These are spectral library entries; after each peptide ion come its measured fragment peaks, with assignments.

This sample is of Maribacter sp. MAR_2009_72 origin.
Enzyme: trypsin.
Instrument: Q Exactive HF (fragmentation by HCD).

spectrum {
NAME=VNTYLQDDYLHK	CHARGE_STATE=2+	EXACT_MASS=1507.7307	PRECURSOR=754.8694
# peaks
110.071=39 immonium H
120.081=21
129.102=93 y1-H2O
130.087=18 y1-NH3
136.076=49 immonium Y
147.113=33 y1
169.097=17
197.091=17 b2-NH3
212.102=33
214.118=86 b2
216.098=23 int(NT)
216.135=16
237.123=36 int(TY-CO)
265.117=26 int(TY)
266.162=23 y2-H2O
284.172=64 y2
297.156=53 b3-H2O
304.085=18
315.165=68 b3
325.186=35
379.160=18 int(NTY)
428.289=19
433.211=22
460.218=16 b4-H2O
560.323=17 y4
675.347=25 y5
790.371=39 y6
885.410=18
900.427=19 y7-H2O
901.402=39 y7-NH3
918.428=57 y7
919.444=19
946.502=20
969.480=49
1017.536=43
1031.509=100 y8
1070.531=18
1194.573=45 y9
1295.619=36 y10
1296.651=16
}
Posterior probability: 99%

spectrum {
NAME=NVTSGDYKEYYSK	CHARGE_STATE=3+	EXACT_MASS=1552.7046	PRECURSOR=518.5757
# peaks
120.081=27
127.087=11
129.102=100 y1-H2O
130.086=26 y1-NH3
136.076=96 immonium Y
141.102=13
147.113=47 y1
169.097=13
175.119=34
183.148=11
186.123=78 a2
204.134=17
214.118=23 b2
223.107=14
231.098=13
234.144=21 y2
246.181=18
247.184=19
254.150=21
255.152=21
272.160=23
289.132=11
344.236=10
360.168=12
367.197=27
372.233=14
416.240=31
444.751=14
466.266=11
490.740=15 y7++
500.329=13
502.242=14
560.268=10 y4
576.764=11 y9++
620.277=22 y10++
670.802=32 y11++
689.310=14 y5
696.356=30
794.419=12
826.438=10
}
Posterior probability: 99%